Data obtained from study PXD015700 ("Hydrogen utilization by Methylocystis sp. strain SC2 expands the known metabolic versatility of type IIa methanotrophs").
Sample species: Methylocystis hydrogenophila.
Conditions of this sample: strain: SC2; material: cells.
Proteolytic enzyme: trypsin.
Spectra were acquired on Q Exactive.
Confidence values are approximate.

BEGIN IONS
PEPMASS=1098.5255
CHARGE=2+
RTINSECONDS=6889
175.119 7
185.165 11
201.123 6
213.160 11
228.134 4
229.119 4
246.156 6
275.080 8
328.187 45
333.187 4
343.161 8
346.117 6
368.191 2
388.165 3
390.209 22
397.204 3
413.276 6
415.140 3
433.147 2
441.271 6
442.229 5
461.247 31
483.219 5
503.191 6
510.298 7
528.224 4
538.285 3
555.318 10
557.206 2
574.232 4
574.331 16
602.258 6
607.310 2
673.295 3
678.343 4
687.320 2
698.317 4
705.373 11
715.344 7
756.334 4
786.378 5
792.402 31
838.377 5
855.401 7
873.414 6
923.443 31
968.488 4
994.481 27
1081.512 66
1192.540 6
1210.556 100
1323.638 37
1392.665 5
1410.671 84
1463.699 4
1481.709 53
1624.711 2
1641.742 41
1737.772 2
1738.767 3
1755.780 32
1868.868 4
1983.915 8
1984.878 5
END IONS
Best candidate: IVDLNC[Carbamidomethyl]ASIESAMSMIAGSAR
Reliability: 0.99
Formula: C89H154N26O32S3 | Precursor mass error: -0.9 ppm | Matched intensity: 92% | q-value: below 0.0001 | Source protein: Large ribosomal subunit protein uL11 (rplK, A0A3G8M921) | Position in protein: 120-140 | Precursor neutral mass: 2195.036 Da | Order taken from the database: I1-V2
What each peak is:
y1: 175.119
y2: 246.156
y3: 333.187
y4: 390.209
y5: 461.247
y6: 574.331
y7: 705.373
y8: 792.402
y9: 923.443
y10: 994.481
y11: 1081.512
y12: 1210.556
y13: 1323.638
y14: 1410.671
y15: 1481.709
y16: 1641.742
y17: 1755.780
y18: 1868.868
b2: 213.160
b3: 328.187
b4: 441.271
b5: 555.318
b6: 715.344
b7: 786.378
b8: 873.414
y12-H2O: 1192.540
y14-H2O: 1392.665
y15-H2O: 1463.699
y16-NH3: 1624.711
y17-H2O: 1737.772
y17-NH3: 1738.767
b5-NH3: 538.285
b6-NH3: 698.317
b8-H2O: 855.401
b9-H2O: 968.488
a2: 185.165
a4: 413.276
internal SI: 201.123
internal LN: 228.134
internal DL: 229.119
internal NC[Carbamidomethyl]: 275.080
internal DLN: 343.161
internal NC[Carbamidomethyl]A: 346.117
internal LNC[Carbamidomethyl]: 388.165
internal NC[Carbamidomethyl]AS: 433.147
internal VDLN: 442.229
internal DLNC[Carbamidomethyl]: 503.191